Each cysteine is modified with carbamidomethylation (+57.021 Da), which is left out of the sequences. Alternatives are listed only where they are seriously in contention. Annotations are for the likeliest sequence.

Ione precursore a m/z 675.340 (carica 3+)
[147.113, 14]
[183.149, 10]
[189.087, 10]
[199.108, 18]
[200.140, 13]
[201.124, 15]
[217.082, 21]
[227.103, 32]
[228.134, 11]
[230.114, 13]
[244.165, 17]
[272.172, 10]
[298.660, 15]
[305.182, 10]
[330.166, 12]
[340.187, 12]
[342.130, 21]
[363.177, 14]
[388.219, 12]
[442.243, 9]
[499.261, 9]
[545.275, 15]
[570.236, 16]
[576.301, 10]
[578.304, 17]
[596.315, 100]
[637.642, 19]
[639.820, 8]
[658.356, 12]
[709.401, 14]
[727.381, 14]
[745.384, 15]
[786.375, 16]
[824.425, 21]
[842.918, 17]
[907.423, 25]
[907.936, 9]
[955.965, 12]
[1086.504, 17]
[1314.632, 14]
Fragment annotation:
147.113  y1
183.149  a2
298.660  y6^2
305.182  y3
342.130  int(PED)
363.177  int(PGHA)
442.243  y4
499.261  y5
570.236  int(PEDLD)
578.304  y6-H2O
596.315  y6
637.642  y18^3
639.820  y12^2
709.401  y7
824.425  y8
907.423  y17^2
955.965  y18^2
First choice: IPSN[+0.9840]FVSPEDLDIPGHASK (0.60); else IPSNFVSPEDLDIPGHASK with an M+1 precursor (0.40)
Organism: Homo sapiens | Precursor neutral mass: 2022.998 Da

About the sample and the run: The sample material stems from Homo sapiens. enzyme=trypsin. Dissociation method: HCD.